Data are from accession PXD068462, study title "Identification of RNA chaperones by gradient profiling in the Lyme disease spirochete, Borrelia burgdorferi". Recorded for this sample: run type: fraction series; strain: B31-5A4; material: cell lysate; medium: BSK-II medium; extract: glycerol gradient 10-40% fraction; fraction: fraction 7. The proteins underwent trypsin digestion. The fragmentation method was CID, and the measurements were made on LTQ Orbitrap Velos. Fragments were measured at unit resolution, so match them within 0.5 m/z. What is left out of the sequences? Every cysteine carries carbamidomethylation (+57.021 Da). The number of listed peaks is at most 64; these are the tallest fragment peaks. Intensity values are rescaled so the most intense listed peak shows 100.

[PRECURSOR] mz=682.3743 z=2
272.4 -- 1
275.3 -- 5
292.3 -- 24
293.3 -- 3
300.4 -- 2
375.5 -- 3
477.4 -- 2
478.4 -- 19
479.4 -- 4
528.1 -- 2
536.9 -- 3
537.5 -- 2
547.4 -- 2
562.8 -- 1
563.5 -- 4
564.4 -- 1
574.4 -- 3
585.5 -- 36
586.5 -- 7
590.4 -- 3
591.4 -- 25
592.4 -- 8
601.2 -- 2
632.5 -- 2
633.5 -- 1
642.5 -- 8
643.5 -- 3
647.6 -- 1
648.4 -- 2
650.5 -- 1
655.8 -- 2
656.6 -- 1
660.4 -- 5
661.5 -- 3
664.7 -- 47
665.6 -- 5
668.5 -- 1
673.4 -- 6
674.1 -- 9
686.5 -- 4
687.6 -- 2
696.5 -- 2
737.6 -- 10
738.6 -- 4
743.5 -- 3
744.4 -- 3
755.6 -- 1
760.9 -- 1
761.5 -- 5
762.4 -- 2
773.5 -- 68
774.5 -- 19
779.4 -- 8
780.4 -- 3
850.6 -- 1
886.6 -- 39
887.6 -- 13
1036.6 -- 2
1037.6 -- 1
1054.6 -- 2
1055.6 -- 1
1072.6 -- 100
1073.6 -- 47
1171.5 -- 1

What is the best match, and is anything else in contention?
  YQWLSTPLSIR, probability 0.99

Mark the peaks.
1072.6 [y9]; 773.5 [y7]; 1073.6 [y9 13C]; 886.6 [y8]; 585.5 [y5]; 591.4 [b4]; 292.3 [b2]; 774.5 [y7 13C]; 478.4 [b3]; 887.6 [y8 13C]; 779.4 [b6]; 592.4 [b4 13C]; 586.5 [y5 13C]; 660.4 [b5-H2O]; 275.3 [b2-NH3]; 761.5 [b6-H2O]; 563.5 [a4]; 686.5 [y6]; 479.4 [b3 13C]; 375.5 [y3]; 536.9 [y9++]; 780.4 [b6 13C]; 574.4 [b4-NH3]; 601.2 [y10++]; 1054.6 [y9-H2O]